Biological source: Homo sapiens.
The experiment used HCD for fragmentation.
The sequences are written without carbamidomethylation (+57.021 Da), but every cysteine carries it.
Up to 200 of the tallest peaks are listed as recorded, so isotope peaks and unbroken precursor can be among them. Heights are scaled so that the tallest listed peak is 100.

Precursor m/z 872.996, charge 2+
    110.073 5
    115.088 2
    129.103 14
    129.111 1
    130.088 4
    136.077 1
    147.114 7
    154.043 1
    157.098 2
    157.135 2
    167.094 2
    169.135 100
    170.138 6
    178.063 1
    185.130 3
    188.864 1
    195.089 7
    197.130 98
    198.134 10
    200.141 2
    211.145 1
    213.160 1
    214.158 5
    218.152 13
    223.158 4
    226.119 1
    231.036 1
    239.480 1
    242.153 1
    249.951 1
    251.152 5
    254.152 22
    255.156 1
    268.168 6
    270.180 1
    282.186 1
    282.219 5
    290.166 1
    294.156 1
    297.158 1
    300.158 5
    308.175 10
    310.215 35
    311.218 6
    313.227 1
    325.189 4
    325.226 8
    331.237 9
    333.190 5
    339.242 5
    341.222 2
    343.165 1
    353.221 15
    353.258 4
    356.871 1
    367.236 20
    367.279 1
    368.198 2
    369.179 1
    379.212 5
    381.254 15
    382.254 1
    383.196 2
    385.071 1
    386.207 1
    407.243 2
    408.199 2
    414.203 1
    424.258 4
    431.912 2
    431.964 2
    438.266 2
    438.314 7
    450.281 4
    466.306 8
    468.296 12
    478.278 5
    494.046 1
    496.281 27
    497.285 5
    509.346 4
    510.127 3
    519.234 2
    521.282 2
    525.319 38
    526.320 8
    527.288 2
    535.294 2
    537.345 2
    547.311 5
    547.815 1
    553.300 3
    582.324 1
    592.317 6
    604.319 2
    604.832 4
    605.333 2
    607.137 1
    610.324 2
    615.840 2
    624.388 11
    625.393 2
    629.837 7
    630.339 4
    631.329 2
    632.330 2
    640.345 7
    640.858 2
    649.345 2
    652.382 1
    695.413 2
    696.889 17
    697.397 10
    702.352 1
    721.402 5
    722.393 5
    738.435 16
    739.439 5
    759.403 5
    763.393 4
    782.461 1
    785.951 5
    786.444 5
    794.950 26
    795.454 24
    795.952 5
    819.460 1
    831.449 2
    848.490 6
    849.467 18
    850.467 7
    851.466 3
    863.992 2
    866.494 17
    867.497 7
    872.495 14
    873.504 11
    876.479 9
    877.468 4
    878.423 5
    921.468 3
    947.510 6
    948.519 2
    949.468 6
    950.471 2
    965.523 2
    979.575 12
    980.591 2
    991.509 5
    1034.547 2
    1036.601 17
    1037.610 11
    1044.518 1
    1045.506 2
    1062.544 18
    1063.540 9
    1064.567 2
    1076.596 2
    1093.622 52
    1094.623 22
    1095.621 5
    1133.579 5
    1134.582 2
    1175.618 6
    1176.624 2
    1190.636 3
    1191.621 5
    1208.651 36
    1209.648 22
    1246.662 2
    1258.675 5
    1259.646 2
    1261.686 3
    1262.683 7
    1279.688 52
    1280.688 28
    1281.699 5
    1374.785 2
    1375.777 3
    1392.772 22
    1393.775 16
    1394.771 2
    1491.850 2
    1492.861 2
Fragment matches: 147.114 is y1 +K; 218.152 is y2 +A; 331.237 is y3 +I; 468.296 is y4 +H; 525.319 is y5 +G; 624.388 is y6 +V; 738.435 is y7 +N; 866.494 is y8 +Q; 979.575 is y9 +I; 1036.601 is y10 +G; 1093.622 is y11 +G; 547.311 is y11++; 1208.651 is y12 +D; 604.832 is y12++; 1279.688 is y13 +A; 640.345 is y13++; 1392.772 is y14 +I; 696.889 is y14++; 1491.850 is y15 +V; 794.950 is y16++ +P; 157.098 is b2 +GV; 254.152 is b3 +P; 353.221 is b4 +V; 466.306 is b5 +I; 537.345 is b6 +A; 130.088 is y1-NH3; 200.141 is y2-H2O; 313.227 is y3-H2O; 721.402 is y7-NH3; 849.467 is y8-NH3; 1076.596 is y11-NH3; 1190.636 is y12-H2O; 1191.621 is y12-NH3; 1261.686 is y13-H2O; 785.951 is y16-H2O++; 786.444 is y16-NH3++; 129.103 is a2; 325.226 is a4; 438.314 is a5; 509.346 is a6; 863.992 is parent-H2O++; 157.135 is internal-IA-CO; 167.094 is internal-GH-CO; 169.135 is internal-VP-CO; 185.130 is internal-IA; 195.089 is internal-GH; 197.130 is internal-VP; 213.160 is internal-VI; 214.158 is internal-IQ-CO; 223.158 is internal-HI-CO; 242.153 is internal-IQ; 251.152 is internal-HI; 294.156 is internal-VGH; 300.158 is internal-IAD; 308.175 is internal-GHI; 310.215 is internal-PVI; 343.165 is internal-DGGI; 379.212 is internal-GHIA; 381.254 is internal-PVIA; 407.243 is internal-VGHI; 496.281 is internal-PVIAD; 553.300 is internal-PVIADG; 110.073 is H immonium; 170.138 is internal-VP-CO isotope; 198.134 is internal-VP isotope; 255.156 is b3 isotope; 311.218 is internal-PVI isotope; 382.254 is internal-PVIA isotope; 497.285 is internal-PVIAD isotope; 526.320 is y5 isotope; 547.815 is y11++ isotope; 605.333 is y12++ isotope; 625.393 is y6 isotope; 697.397 is y14++ isotope; 739.439 is y7 isotope; 795.454 is y16++ isotope; 795.952 is y16++ 2nd isotope; 850.467 is y8-NH3 isotope; 851.466 is y8-NH3 2nd isotope; 867.497 is y8 isotope; 1037.610 is y10 isotope; 1094.623 is y11 isotope; 1095.621 is y11 2nd isotope; 1209.648 is y12 isotope; 1280.688 is y13 isotope; 1281.699 is y13 2nd isotope; 1393.775 is y14 isotope; 1394.771 is y14 2nd isotope; 1492.861 is y15 isotope
Match: GVPVIADGGIQNVGHIAK
ID confidence: 99%
Modifications: none | Cleavages seen: 16 of 17 | Taxon: Homo sapiens